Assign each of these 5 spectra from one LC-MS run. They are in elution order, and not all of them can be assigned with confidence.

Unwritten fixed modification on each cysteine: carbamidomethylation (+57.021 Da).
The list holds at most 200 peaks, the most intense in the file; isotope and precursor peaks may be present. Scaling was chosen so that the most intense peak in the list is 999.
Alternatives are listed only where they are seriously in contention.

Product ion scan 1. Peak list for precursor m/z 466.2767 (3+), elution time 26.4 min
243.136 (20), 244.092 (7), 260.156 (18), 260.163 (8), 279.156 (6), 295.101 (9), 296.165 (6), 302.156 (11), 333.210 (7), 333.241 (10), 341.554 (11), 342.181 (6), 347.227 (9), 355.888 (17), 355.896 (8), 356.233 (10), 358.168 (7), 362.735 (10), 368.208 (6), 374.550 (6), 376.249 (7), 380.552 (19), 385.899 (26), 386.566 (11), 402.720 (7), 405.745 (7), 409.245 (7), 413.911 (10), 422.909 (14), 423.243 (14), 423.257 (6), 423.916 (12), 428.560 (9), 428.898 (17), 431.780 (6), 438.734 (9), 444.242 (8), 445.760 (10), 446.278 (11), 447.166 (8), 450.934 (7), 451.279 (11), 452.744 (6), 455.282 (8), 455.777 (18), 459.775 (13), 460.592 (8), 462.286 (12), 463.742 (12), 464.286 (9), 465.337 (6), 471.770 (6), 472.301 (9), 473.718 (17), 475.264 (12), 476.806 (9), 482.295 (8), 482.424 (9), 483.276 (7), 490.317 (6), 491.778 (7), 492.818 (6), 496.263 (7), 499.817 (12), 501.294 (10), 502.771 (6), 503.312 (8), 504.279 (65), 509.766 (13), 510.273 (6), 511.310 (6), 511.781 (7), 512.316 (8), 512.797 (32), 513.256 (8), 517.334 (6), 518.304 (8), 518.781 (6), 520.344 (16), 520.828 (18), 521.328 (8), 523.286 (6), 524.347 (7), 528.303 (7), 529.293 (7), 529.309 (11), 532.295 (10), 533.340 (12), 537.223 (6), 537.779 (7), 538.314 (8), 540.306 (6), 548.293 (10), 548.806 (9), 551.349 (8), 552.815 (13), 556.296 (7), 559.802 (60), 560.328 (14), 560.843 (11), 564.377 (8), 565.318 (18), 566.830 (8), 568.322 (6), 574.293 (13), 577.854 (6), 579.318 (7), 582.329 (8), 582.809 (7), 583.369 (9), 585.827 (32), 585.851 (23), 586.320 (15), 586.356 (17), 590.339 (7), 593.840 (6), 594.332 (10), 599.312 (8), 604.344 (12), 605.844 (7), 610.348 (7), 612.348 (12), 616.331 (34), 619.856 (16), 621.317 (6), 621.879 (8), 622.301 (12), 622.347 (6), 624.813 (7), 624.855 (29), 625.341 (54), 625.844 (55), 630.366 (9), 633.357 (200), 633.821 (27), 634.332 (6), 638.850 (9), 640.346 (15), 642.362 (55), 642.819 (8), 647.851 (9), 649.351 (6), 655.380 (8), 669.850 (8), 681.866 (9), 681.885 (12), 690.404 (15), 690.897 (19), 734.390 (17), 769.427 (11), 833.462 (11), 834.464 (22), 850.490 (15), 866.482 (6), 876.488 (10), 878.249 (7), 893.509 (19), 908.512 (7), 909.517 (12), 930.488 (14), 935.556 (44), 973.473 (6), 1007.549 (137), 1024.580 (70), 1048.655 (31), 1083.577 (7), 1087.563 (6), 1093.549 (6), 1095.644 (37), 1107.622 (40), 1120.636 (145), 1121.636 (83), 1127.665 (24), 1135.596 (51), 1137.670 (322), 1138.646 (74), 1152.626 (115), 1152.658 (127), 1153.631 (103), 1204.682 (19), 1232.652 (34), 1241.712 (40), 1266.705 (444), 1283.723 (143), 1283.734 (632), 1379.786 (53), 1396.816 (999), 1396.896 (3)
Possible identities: {"INNLRRRVDQL": 0.75}
Assignments:
- 1396.816: p
- 1283.734: y10
- 1266.705: y10-17
- 1137.670: b9
- 633.357: b10^2+
- 1120.636: b9-17
- 1152.658: y9-17
- 1121.636: b9-17 isotope
- 642.362: y10^2+
- 624.855: b10-17^2+
- 243.136: y2-17
- 260.156: y2
- 560.328: b9-18^2+
- 462.286: b7^2+
- 612.348: y5-18
- 769.427: y6-17
- 594.332: b5-17
- 630.366: y5
- 460.592: p-17^3+
- 503.312: b8-17^2+
- 244.092: internal DQ
- 342.181: b3

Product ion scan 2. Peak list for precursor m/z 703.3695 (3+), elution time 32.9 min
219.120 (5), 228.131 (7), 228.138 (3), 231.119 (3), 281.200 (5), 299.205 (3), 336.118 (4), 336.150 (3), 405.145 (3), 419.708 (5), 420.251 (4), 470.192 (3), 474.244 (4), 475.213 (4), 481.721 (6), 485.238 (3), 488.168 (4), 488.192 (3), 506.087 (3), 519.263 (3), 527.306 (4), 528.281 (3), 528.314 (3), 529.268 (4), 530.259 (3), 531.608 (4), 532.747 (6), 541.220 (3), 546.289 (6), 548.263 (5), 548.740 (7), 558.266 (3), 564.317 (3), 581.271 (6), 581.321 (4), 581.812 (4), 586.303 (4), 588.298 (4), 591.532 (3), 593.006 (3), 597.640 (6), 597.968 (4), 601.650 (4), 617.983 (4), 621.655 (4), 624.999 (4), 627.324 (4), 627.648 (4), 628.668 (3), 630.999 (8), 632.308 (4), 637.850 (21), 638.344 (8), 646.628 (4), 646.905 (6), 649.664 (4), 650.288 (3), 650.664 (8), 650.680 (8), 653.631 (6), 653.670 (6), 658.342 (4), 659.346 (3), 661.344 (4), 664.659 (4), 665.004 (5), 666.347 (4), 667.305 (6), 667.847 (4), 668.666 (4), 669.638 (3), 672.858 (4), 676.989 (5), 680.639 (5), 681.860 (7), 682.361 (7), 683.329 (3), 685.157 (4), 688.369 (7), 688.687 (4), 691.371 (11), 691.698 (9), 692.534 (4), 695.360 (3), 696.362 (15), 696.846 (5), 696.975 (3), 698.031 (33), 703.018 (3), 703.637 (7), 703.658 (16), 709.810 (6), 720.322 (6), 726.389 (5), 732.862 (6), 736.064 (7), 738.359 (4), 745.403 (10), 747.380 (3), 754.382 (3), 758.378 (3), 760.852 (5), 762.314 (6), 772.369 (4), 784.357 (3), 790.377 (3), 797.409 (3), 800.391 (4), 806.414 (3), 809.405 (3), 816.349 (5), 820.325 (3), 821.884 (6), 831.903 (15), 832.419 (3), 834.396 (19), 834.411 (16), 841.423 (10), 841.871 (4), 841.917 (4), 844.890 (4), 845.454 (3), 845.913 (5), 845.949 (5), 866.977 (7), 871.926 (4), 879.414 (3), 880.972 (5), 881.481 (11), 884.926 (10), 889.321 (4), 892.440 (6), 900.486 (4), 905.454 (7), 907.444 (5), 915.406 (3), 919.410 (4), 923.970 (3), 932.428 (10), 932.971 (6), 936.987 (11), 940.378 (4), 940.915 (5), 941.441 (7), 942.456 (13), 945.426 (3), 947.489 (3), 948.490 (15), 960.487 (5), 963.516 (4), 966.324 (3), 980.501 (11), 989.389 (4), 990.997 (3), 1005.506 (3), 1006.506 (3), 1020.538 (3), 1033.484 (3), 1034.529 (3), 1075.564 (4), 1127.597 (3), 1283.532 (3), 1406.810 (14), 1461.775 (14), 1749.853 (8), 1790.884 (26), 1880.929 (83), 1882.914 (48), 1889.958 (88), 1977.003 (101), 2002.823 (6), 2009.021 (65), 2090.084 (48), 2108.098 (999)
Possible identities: {"VKAQYEDIAQKSKAEAESL": 0.90}
Modifications: none; Monoisotopic mass: 2107.0797 Da; Mass error: +3.3 ppm; Termini: one end was not made by the enzyme; Residues whose order the peaks leave open: Y5-E6, A9-K11
Assignments:
- 2108.098: p
- 1977.003: b18
- 1889.958: b17
- 1880.929: y17
- 2009.021: y18
- 637.850: b11^2+
- 834.396: b7
- 834.411: y8
- 881.481: b16^2+ isotope
- 936.987: b17-17^2+
- 980.501: b18-17^2+
- 745.403: b13^2+
- 841.423: y15^2+
- 905.454: y16^2+
- 880.972: b16^2+
- 845.949: b15^2+ isotope
- 548.263: y5
- 281.200: b3-18
- 474.244: b8^2+
- 627.648: y17^3+
- 581.321: y11^2+
- 832.419: y15-18^2+
- 947.489: b8
- 299.205: b3
- 845.454: b15^2+
- 747.380: y7
- 695.360: y13^2+

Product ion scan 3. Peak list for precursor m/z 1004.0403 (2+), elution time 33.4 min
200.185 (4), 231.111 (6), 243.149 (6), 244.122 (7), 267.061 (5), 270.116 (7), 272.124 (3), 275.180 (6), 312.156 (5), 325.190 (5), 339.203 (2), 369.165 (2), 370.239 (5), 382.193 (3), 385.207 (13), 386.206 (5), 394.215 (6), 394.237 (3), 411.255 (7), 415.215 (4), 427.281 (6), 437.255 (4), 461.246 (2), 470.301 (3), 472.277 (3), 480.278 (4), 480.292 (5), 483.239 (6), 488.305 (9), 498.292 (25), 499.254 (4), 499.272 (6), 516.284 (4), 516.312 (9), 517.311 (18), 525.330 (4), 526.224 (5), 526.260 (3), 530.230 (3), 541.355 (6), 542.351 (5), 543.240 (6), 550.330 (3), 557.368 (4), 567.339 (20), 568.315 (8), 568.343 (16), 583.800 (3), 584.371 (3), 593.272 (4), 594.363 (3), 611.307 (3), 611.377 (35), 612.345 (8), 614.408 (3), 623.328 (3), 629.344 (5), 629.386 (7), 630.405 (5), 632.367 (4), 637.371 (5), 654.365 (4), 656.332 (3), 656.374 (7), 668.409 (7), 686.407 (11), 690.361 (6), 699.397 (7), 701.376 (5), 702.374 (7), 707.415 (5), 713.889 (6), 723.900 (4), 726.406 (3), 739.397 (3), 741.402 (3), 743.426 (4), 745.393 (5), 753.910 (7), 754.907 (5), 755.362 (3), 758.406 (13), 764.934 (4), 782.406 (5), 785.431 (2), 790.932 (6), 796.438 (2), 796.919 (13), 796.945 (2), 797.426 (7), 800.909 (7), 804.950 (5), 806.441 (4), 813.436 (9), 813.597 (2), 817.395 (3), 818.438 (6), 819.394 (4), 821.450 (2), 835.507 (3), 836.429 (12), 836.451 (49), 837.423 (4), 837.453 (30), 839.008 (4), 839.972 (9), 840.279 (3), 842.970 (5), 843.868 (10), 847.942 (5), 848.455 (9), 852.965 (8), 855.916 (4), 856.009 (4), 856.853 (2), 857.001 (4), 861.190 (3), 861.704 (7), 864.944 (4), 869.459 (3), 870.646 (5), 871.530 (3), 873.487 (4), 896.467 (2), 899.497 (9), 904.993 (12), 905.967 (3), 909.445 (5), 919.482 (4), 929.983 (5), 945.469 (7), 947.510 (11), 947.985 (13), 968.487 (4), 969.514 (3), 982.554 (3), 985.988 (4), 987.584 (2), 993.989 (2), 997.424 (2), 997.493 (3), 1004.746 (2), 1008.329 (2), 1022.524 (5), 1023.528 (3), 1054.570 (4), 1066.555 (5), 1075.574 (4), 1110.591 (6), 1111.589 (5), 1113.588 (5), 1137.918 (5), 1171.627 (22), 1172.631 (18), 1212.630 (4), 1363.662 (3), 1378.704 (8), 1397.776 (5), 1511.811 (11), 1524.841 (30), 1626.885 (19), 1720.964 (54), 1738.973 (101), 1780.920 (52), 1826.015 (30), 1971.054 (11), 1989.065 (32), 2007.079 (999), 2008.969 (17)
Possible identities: {"IISTTIGGKNGEPKQTISY": 0.90}
Modifications: none; Monoisotopic mass: 2006.0684 Da; Mass error: -1.2 ppm; Termini: one end was not made by the enzyme; Residues whose order the peaks leave open: S3-T4, G11-E12
Assignments:
- 2007.079: p
- 1738.973: b17
- 1720.964: b17-18
- 1780.920: y17
- 836.451: y7
- 611.377: b6-18
- 1826.015: b18
- 1524.841: b15
- 837.453: y7 isotope
- 498.292: b5-18
- 1171.627: b12
- 1172.631: b12 isotope
- 568.343: internal PKQTI
- 796.919: y15^2+
- 904.993: b18-17^2+
- 686.407: b7
- 947.510: y18^2+
- 813.436: b16^2+
- 488.305: a5
- 516.312: b5
- 1378.704: y13
- 629.386: b6
- 797.426: y15^2+ isotope
- 668.409: b7-18
- 753.910: b15-18^2+
- 818.438: y7-18
- 483.239: y4
- 804.950: b16-17^2+
- 1022.524: y9
- 743.426: b8
- 1023.528: y9 isotope
- 382.193: y3
- 739.397: y6
- 611.307: y5
- 871.530: b9

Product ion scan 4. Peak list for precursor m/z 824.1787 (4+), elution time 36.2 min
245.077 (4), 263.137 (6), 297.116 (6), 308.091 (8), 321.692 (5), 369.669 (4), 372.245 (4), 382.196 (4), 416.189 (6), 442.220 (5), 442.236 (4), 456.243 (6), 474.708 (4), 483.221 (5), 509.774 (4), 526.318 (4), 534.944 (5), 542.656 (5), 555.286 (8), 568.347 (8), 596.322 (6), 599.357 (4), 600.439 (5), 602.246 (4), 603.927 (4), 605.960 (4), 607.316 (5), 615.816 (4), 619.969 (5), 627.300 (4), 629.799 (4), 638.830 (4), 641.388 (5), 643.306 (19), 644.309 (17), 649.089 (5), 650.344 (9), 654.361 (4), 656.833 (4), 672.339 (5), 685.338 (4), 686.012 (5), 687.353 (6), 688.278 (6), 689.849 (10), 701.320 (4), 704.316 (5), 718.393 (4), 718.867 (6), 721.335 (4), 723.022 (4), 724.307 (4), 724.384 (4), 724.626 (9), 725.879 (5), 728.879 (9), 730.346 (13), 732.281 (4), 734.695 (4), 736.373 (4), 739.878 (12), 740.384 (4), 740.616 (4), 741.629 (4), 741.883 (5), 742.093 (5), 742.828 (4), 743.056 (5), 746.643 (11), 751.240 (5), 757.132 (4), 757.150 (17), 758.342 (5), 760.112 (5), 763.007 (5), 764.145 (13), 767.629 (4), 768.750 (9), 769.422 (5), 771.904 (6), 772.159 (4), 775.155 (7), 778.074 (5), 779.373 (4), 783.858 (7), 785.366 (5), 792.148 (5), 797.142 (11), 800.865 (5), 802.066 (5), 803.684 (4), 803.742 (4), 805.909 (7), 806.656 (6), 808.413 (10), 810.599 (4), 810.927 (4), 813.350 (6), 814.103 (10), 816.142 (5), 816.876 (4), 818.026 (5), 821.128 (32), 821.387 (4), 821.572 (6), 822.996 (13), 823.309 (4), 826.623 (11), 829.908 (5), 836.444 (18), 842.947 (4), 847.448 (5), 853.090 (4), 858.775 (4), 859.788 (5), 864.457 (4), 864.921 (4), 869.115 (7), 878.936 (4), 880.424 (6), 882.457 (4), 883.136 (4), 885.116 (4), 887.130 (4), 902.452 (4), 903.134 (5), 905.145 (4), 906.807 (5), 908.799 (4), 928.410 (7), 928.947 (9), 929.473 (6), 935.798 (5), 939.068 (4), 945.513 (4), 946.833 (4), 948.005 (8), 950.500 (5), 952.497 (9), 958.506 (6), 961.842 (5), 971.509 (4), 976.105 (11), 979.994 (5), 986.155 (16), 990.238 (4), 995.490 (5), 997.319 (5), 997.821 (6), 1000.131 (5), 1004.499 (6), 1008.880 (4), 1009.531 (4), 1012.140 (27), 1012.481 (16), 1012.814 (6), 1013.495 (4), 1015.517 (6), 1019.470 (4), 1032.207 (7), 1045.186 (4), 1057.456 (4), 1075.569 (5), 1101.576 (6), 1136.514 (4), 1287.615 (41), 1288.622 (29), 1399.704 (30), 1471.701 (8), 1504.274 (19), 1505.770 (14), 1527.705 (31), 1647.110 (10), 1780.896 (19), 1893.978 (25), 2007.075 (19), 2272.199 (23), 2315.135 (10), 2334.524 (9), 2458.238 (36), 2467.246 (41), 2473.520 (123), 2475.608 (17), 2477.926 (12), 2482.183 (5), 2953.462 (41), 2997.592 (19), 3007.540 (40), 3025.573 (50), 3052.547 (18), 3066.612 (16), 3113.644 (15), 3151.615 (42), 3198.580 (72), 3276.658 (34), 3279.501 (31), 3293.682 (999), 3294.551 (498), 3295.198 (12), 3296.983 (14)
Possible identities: {"AAVVDGHDQVTGHIISTTIGGKNGEPKQTISY": 0.90}
Modifications: none; Monoisotopic mass: 3292.6688 Da; Mass error: +5.1 ppm; Termini: one end was not made by the enzyme; Residues whose order the peaks leave open: G6-H13, T17-I19, K22-N23, G24-E25, P26-T29, S31-Y32
Assignments:
- 3293.682: p
- 3025.573: b30
- 3151.615: y30
- 2953.462: y28
- 1287.615: b13
- 3007.540: b30-18
- 2458.238: b25
- 1288.622: b13 isotope
- 1893.978: y18
- 2272.199: b23
- 2007.075: y19
- 2997.592: a30
- 1504.274: b30-18^2+
- 1780.896: y17
- 3052.547: y29
- 836.444: y7
- 689.849: y13^2+
- 1004.499: y9-18
- 456.243: b5
- 1015.517: b21^2+
- 958.506: b19^2+
- 847.448: y16^2+
- 946.833: y27^3+
- 382.196: y3
- 882.457: y17-17^2+
- 971.509: b29^3+

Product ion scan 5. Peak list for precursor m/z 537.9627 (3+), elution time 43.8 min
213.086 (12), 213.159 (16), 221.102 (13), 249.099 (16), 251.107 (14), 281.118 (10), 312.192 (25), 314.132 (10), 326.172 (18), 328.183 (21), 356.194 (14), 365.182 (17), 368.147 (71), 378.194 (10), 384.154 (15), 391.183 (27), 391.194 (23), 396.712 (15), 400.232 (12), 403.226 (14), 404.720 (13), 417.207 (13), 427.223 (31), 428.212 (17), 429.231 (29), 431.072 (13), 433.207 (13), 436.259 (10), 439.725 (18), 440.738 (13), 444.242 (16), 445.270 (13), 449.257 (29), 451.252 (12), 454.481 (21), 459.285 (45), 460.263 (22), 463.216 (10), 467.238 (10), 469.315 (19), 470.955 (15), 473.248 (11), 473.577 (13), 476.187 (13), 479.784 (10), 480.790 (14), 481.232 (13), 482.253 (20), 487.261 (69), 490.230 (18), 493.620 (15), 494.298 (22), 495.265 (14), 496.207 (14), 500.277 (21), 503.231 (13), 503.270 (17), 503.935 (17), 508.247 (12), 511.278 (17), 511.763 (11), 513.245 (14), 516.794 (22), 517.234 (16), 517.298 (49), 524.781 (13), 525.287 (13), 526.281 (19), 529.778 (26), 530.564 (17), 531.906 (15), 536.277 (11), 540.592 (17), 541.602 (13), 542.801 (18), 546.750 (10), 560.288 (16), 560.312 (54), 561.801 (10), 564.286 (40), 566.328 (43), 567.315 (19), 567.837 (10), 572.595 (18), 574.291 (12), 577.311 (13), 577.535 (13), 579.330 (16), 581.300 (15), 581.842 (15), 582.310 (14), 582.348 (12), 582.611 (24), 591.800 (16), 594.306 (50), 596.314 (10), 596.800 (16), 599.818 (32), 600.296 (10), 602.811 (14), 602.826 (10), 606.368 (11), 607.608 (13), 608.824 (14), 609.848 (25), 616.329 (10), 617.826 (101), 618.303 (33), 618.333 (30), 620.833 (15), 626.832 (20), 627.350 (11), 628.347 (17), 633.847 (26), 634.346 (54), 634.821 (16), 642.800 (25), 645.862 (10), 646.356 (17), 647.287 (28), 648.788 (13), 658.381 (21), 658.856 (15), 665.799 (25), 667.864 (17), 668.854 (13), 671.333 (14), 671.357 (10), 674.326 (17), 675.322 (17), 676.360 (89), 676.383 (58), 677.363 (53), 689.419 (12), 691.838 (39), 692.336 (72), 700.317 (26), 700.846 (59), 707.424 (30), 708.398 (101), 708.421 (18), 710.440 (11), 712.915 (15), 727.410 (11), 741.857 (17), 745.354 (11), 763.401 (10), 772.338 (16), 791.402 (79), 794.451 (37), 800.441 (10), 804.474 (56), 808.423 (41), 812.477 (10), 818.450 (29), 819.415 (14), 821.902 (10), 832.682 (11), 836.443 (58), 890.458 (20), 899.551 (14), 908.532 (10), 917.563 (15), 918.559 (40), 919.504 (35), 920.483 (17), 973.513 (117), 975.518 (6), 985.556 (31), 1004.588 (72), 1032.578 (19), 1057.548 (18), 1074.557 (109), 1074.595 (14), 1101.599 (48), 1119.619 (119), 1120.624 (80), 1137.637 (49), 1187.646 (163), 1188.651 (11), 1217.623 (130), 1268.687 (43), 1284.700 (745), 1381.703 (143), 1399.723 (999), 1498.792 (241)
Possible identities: no peptide assigned

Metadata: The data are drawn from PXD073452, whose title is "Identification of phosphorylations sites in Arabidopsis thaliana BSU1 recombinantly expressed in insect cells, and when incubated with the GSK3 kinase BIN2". The specimen is from Arabidopsis thaliana. The enzyme used for digestion was chymotrypsin.